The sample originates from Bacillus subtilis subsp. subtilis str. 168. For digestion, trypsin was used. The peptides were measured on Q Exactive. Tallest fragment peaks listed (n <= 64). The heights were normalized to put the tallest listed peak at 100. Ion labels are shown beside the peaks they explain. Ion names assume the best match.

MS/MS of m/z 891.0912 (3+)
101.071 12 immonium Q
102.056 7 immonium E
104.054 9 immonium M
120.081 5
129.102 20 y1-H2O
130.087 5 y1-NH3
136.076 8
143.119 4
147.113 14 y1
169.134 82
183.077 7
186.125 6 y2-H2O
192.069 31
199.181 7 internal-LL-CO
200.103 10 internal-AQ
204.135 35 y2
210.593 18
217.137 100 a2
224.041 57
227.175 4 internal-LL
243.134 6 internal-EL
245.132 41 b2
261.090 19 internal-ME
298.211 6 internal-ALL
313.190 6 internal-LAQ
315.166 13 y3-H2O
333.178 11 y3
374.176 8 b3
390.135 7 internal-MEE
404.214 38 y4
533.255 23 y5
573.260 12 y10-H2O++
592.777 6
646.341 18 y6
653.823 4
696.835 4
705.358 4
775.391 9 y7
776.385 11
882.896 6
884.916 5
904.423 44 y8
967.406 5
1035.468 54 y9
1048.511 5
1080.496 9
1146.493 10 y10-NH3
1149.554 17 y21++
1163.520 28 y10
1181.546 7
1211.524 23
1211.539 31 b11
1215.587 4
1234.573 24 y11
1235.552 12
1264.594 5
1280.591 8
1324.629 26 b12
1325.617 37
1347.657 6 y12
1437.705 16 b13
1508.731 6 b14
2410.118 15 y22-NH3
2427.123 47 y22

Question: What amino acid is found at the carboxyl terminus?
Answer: Lysine (K).

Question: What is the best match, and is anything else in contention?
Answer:
  LMESEQVEHGALLAQMEELEAEGK (0.99)

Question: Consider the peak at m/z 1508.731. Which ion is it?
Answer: m/z 1508.731: b14, the first 14 residues (LMESEQVEHGALLA), charge 1+.

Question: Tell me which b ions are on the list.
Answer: b2, b3, b11, b12, b13 and b14.

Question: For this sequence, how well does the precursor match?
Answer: Computed m/z 891.0912, giving 0.0 ppm error.

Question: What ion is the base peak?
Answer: m/z 217.137 is identified as a2, representing the first 2 residues (LM), charge 1+, minus CO.